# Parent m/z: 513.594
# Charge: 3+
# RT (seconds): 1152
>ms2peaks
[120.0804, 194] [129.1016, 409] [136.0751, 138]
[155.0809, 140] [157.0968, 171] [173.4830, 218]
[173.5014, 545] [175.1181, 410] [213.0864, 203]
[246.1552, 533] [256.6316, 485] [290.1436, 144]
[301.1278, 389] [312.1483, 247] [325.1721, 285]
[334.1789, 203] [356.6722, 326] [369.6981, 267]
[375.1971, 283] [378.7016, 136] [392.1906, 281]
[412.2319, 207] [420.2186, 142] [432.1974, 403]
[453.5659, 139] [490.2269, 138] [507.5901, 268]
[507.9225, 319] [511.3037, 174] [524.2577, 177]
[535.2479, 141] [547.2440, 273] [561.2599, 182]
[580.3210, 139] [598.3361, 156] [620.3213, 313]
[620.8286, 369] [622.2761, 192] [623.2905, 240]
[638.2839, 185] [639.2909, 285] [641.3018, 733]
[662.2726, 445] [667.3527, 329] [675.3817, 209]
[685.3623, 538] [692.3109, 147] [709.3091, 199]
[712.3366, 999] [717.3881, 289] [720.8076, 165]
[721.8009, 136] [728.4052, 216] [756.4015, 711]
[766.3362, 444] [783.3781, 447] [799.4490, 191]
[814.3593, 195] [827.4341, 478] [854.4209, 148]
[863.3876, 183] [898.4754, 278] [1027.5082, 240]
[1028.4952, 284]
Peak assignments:
ion	m/z
y1	175.1181
y2	246.1552
y4^2	256.6316
y5-H2O^2	312.1483
b7-H2O^2	334.1789
y6^2	356.6722
b8-H2O^2	369.6981
y3	375.1971
b8^2	378.7016
y7^2	392.1906
b4	412.2319
prec-H2O^3	507.5901
prec-NH3^3	507.9225
b5	511.3037
b6-H2O	580.3210
b6	598.3361
y5-H2O	623.2905
y5	641.3018
b7-H2O	667.3527
b7	685.3623
y6	712.3366
a8	728.4052
b8	756.4015
y7-NH3	766.3362
y7	783.3781
b9	827.4341
y8	854.4209
b10	898.4754
b11	1027.5082
y10	1028.4952
Sequence: RPASVSSAAAEHEAR
Confidence in the match: 99%
Formula: C62H103N23O23 | Share of listed intensity explained: 57% | Bonds covered: 11 of 14 | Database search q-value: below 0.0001 | From protein: Interferon regulatory factor 2-binding protein 2 (Irf2bp2, E9Q1P8) | Residues: 223-237 | Taxon: Mus musculus | Observed mass: 1537.760 Da | Order taken from the database: R1-S4
Probably mixed in: KPPPPASPGSSDSSAR (3+, m/z 513.26): y4 420.2186, y5 535.2479, y6 622.2761, b7 675.3817, y7 709.3091, y9 863.3876

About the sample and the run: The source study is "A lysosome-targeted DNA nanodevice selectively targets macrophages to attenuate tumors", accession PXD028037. Organism: Mus musculus. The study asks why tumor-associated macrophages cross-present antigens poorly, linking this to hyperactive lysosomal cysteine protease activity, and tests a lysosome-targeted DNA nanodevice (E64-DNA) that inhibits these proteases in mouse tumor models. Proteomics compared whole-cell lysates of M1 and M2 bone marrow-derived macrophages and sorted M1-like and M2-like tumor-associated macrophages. Digestion of the proteins employed trypsin. Instrument = Orbitrap Fusion Lumos; fragmentation = HCD.